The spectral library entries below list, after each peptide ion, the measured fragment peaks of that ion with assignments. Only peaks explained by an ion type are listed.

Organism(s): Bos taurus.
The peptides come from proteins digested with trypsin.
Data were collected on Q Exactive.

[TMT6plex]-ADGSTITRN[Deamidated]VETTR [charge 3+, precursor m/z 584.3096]
102.0553 14 Imm-E
112.0873 18 Imm-R-NH3
158.0925 25 y1-NH3
175.1190 83 y1
230.1702 80 cleaved tag
259.1400 14 y2-NH3
273.2112 13 a1
301.2074 18 b1
377.2135 22 y3
388.2390 36 a2
416.2344 23 b2
506.2588 10 y4
516.2896 20 b8(2+)
560.2874 14 b4
573.8012 100 b9(2+)
605.3249 87 y5
643.3222 10 b5-H2O
661.3362 36 b5
668.3482 19 y12(2+)
687.8583 12 b11(2+)
702.3391 8 y6-H2O
720.3529 23 y6
774.4207 14 b6
Assignment confidence: very strong, 99%

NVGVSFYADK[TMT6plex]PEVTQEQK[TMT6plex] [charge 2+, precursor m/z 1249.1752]
186.1239 13 a2
197.0924 3 b2-NH3
214.1186 26 b2
230.1700 100 cleaved tag
271.1395 12 b3
370.2097 4 b4
376.2755 33 y1
504.3336 15 y2
633.3805 7 y3
761.4362 5 y4
764.4483 4 y9-NH3(2+)
772.9558 41 y9(2+)
862.4782 12 y5
947.5259 6 y12(2+)
961.5507 5 y6
1021.0577 5 y13(2+)
1064.5756 6 y14(2+)
1142.6216 7 y16(2+)
1170.6266 3 y8-NH3
1187.6467 29 y8
1240.1658 5 precursor-H2O(2+)
1240.6659 16 precursor-NH3(2+)
1310.6914 11 b10
1544.9015 6 y9
1659.9281 4 y10
Assignment confidence: very strong, 99%